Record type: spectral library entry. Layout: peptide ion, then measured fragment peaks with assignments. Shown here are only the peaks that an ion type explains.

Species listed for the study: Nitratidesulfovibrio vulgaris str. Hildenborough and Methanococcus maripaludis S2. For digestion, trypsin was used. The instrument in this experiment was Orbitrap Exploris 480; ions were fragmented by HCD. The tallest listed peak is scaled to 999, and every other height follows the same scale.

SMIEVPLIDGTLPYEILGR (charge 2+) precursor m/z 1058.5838
136.078: 23 <immonium Y> | 175.120: 22 <y1> | 183.150: 51 <internal PL-CO> | 191.086: 57 <a2> | 211.145: 85 <internal PL> | 219.081: 162 <b2>
232.142: 35 <y2> | 243.135: 147 <internal IE> | 314.158: 20 <b3-H2O> | 324.230: 33 <internal PLI> | 332.165: 194 <b3> | 342.203: 63 <internal IEV>
345.227: 32 <y3> | 433.213: 76 <a4> | 439.259: 71 <internal IEVP> | 443.197: 72 <b4-H2O> | 458.310: 39 <y4> | 461.208: 473 <b4>
532.284: 55 <a5> | 542.265: 48 <b5-H2O> | 560.277: 111 <b5> | 597.328: 21 <internal PLIDGT> | 657.334: 18 <b6> | 769.931: 26 <y14-H2O^2+>
770.429: 31 <y14-NH3^2+> | 778.941: 181 <y14^2+> | 828.479: 36 <y15^2+> | 847.471: 280 <y7> | 883.505: 20 <b8> | 960.561: 71 <y8>
1061.607: 36 <y9> | 1118.626: 265 <y10> | 1233.653: 312 <y11> | 1346.741: 126 <y12> | 1459.838: 39 <y13> | 1539.863: 22 <y14-NH3>
1556.876: 999 <y14> | 1655.953: 37 <y15>
Confidence in the match: 99%

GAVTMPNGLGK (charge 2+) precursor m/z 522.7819
101.072: 72 <a2> | 101.108: 55 <immonium K> | 104.053: 66 <immonium M> | 129.066: 100 <b2> | 129.103: 999 <y1-H2O> | 130.086: 142 <y1-NH3>
147.113: 227 <y1> | 204.135: 56 <y2> | 228.136: 83 <b3> | 269.125: 55 <internal PNG> | 311.175: 104 <b4-H2O> | 329.185: 116 <b4>
343.146: 45 <internal MPN> | 374.242: 64 <y4> | 382.210: 71 <internal PNGL> | 442.215: 53 <b5-H2O> | 488.283: 51 <y5> | 568.316: 58 <y6-NH3>
585.337: 975 <y6> | 716.375: 261 <y7> | 817.427: 499 <y8> | 916.501: 41 <y9>
Confidence in the match: 99%

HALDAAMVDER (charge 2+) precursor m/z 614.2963
110.072: 760 <immonium H> | 158.093: 15 <y1-NH3> | 175.120: 122 <y1> | 181.109: 353 <a2> | 209.104: 935 <b2> | 287.135: 22 <y2-NH3>
300.156: 18 <internal ALD> | 304.163: 717 <y2> | 322.189: 107 <b3> | 371.194: 19 <internal ALDA> | 402.163: 20 <y3-NH3> | 419.194: 40 <y3>
437.216: 143 <b4> | 480.255: 24 <a5> | 490.240: 10 <b5-H2O> | 501.231: 16 <y4-NH3> | 508.254: 71 <b5> | 518.259: 32 <y4>
579.291: 92 <b6> | 605.290: 172 <precursor-H2O^2+> | 649.300: 82 <y5> | 682.334: 12 <a7> | 710.332: 65 <b7> | 720.337: 138 <y6>
791.374: 351 <y7> | 809.404: 35 <b8> | 906.404: 486 <y8> | 924.430: 169 <b9> | 1001.475: 11 <y9-H2O> | 1019.487: 999 <y9>
1053.480: 13 <b10> | 1090.525: 639 <y10>
Confidence in the match: 99%

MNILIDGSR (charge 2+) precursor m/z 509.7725
104.053: 385 <immonium M> | 175.120: 149 <y1> | 199.182: 68 <internal IL-CO> | 200.141: 96 <internal NI-CO> | 218.097: 49 <a2> | 227.176: 45 <internal IL>
228.135: 53 <internal NI> | 229.065: 137 <b2-NH3> | 246.092: 892 <b2> | 319.174: 440 <y3> | 342.149: 45 <b3-NH3> | 359.176: 277 <b3>
434.202: 330 <y4> | 547.285: 835 <y5> | 660.370: 999 <y6> | 773.456: 553 <y7> | 887.500: 244 <y8>
Confidence in the match: 99%

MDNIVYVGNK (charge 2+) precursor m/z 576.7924
104.053: 608 <immonium M> | 129.102: 478 <y1-H2O> | 130.087: 57 <y1-NH3> | 136.076: 102 <immonium Y> | 147.113: 128 <y1> | 200.140: 178 <internal NI-CO>
219.080: 153 <a2> | 228.135: 81 <internal NI> | 230.078: 96 <internal DN> | 235.144: 80 <internal VY-CO> | 247.075: 406 <b2> | 261.156: 114 <y2>
263.140: 114 <internal VY> | 301.153: 59 <y3-NH3> | 318.178: 445 <y3> | 327.205: 65 <internal NIV> | 333.122: 34 <a3> | 343.163: 89 <internal DNI>
361.118: 656 <b3> | 400.219: 47 <y4-NH3> | 417.246: 411 <y4> | 442.229: 62 <internal DNIV> | 446.207: 212 <a4> | 474.202: 118 <b4>
563.284: 42 <y5-NH3> | 573.266: 37 <b5> | 580.310: 703 <y5> | 662.356: 38 <y6-NH3> | 679.379: 999 <y6> | 792.465: 200 <y7>
906.506: 248 <y8> | 1004.505: 66 <y9-NH3> | 1021.534: 316 <y9>
Confidence in the match: 99%